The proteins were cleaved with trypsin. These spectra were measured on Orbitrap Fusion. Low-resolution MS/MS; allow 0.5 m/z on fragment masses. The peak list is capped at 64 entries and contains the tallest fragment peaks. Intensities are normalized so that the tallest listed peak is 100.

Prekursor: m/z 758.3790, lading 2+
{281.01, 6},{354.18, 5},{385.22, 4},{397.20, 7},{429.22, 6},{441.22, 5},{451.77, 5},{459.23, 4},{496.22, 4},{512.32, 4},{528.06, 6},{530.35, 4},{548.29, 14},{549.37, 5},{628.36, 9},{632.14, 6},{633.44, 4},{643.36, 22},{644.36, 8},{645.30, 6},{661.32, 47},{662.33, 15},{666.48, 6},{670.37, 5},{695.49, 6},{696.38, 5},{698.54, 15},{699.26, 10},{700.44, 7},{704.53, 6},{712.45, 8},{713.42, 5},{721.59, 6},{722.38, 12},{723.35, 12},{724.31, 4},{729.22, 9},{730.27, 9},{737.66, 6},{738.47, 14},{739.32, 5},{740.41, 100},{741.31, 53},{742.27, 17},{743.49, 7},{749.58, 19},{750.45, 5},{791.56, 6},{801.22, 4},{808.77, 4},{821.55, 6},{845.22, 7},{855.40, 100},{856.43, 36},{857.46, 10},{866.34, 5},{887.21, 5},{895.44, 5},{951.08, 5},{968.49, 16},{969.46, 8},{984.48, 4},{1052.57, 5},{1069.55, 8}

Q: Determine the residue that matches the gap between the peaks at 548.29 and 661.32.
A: Here the gap is 113.03, a match for leucine or isoleucine (L/I) with its residue mass of 113.08.

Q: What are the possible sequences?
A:
  ALDFTLPFFDSSR: secure, 99%

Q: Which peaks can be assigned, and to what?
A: y7 at 855.40 | b7-18 at 740.41 | b7-18 isotope at 741.31 | b6 at 661.32 | y7 isotope at 856.43 | b6-18 at 643.36 | precursor-18(2+) at 749.58 | y8 at 968.49 | b6 isotope at 662.33 | b5 at 548.29 | y12(2+) at 723.35 | y8 isotope at 969.46 | b6-18 isotope at 644.36 | y9 at 1069.55 | b4-18 at 429.22 | b5 isotope at 549.37 | b9 at 1052.57 | b5-18 at 530.35

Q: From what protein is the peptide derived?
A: Uncharacterized protein (F6ZS44), residues 1106 to 1118; the same sequence is also encoded elsewhere (other genes: 1).

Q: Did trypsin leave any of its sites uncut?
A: No missed sites.